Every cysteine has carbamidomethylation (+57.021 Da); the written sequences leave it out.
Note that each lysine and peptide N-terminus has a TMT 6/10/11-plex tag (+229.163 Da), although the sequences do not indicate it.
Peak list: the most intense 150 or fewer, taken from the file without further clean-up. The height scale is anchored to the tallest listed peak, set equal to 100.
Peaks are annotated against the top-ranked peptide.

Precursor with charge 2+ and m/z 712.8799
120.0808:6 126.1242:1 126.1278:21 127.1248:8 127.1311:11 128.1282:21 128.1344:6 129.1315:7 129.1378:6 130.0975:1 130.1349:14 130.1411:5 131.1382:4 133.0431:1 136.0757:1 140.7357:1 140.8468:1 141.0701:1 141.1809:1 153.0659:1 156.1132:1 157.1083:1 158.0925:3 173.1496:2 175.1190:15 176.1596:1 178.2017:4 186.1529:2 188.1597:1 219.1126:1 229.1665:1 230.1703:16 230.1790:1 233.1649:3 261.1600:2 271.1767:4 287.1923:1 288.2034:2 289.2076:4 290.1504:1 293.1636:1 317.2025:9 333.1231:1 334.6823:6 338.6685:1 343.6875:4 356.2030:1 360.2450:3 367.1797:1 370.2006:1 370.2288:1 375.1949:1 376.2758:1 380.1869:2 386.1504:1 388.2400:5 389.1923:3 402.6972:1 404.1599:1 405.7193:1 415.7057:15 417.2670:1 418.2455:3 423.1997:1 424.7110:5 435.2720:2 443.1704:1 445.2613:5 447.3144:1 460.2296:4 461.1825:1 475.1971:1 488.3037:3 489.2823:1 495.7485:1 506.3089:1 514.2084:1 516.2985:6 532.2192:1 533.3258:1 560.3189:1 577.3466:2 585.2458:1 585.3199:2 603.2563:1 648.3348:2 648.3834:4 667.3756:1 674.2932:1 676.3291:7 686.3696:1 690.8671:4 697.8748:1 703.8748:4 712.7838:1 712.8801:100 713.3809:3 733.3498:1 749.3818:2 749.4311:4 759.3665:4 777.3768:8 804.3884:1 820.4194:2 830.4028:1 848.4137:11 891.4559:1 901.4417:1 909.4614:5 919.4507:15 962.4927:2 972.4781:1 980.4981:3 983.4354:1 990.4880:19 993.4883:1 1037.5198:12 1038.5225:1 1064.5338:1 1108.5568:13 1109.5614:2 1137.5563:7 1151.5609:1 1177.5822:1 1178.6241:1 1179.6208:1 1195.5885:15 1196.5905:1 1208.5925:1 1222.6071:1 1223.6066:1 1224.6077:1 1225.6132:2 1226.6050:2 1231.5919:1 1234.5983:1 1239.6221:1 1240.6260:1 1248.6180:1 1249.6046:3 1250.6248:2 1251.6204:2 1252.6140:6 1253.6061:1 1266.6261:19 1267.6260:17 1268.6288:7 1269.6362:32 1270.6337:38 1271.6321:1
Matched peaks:
120.0808 imm(F)
126.1242 reporter
126.1278 reporter
127.1248 reporter
127.1311 reporter
128.1282 reporter
128.1344 reporter
129.1315 reporter
129.1378 reporter
130.1349 reporter
130.1411 reporter
131.1382 reporter
133.0431 imm(C(cam))
157.1083 y1-H2O
158.0925 y1-NH3
175.1190 y1
219.1126 internal AF
230.1703 cleaved tag
233.1649 internal FL-CO
261.1600 internal FL
271.1767 y2-NH3
288.2034 y2
289.2076 a1
290.1504 internal AAF
317.2025 b1
333.1231 internal ACT
360.2450 a2
370.2288 b2-H2O
388.2400 b2
404.1599 internal ACTA
417.2670 a3
418.2455 y3-NH3
435.2720 y3
445.2613 b3
488.3037 a4
489.2823 y4-NH3
506.3089 y4
516.2985 b4
560.3189 y5-NH3
577.3466 y5
648.3348 a5
648.3834 y6
676.3291 b5
703.8748 precursor-H2O^2
712.8801 precursor^2
713.3809 precursor^2 M+1
749.3818 a6
749.4311 y7
759.3665 b6-H2O
777.3768 b6
820.4194 a7
830.4028 b7-H2O
848.4137 b7
891.4559 y8-H2O
901.4417 b8-H2O
909.4614 y8
919.4507 b8
962.4927 y9-H2O
972.4781 b9-H2O
980.4981 y9
990.4880 b9
1037.5198 y10
1038.5225 y10 M+1
1108.5568 y11
1109.5614 a10
1137.5563 b10
Match: SAGACTAAAFLR (prob. 0.99)
Modified residues: only the fixed ones; Precursor mass error: +0.5 ppm; Cleavages seen: 11 of 11; Protein's organism: Mus musculus; Measured neutral mass: 1423.745 Da; Order not fixed by the main ion series: none

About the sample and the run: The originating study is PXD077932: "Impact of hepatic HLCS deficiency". The biological material was derived from Mus musculus. Proteins were proteolysed with trypsin. Mass spectrometer: Orbitrap Fusion Lumos. Fragmentation method: HCD.